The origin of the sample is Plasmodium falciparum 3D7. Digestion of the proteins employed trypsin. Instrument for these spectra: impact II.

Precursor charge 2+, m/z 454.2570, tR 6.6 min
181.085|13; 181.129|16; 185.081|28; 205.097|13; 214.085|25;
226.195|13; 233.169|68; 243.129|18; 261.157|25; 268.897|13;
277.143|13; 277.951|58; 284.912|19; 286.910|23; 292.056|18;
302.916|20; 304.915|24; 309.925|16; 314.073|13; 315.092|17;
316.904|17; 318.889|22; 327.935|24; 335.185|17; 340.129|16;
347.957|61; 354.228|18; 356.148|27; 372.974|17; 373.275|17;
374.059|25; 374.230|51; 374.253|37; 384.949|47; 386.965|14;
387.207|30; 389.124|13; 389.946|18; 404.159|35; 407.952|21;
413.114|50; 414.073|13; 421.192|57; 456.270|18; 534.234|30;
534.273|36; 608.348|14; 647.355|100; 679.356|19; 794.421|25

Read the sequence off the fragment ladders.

Precursor m/z 454.2570, charge 2+, neutral mass 906.499 Da.

y series | from C-terminus | start H2O + H+ (19.018):
y 421.192: +402.174 = a gap that this step does not resolve
y 534.273: +113.081 = L/I
y 794.421: +260.148 = a gap consistent with F + L/I
Gap from the last y ion to MH+: 113.09 = L/I

For the b series, read from the N-terminus and start from a proton (1.007):
b2 261.157: +260.150 = a gap consistent with F + L/I
b 647.355: +386.198 = a gap that this step does not resolve
MH+ - H2O - last b ion: 242.14 = a gap consistent with E + L/I, or K + N

Between the cleavages of b 261.157 and y 794.421, by the precursor mass: 147.06 = F
Between the cleavages of b 261.157 and y 534.273, by the precursor mass: 113.08 = L/I
Between the cleavages of b 647.355 and y 421.192, by the precursor mass: 160.03 = C(+57.02)

Putting the steps together: LFLLC[+57.0215][gap 242.14]. This is not a full sequence. L = Leu or Ile.

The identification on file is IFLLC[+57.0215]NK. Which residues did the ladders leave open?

- NK: calculated 242.138, observed 242.14
The whole peptide comes to 906.500 Da, against 906.499 measured.

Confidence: probable
Identified fragments:
647.355: b5
233.169: a2
421.192: y3
534.273: y4
404.159: y3-NH3
387.207: internal-LLC[+57.0215]
261.157: b2
794.421: y6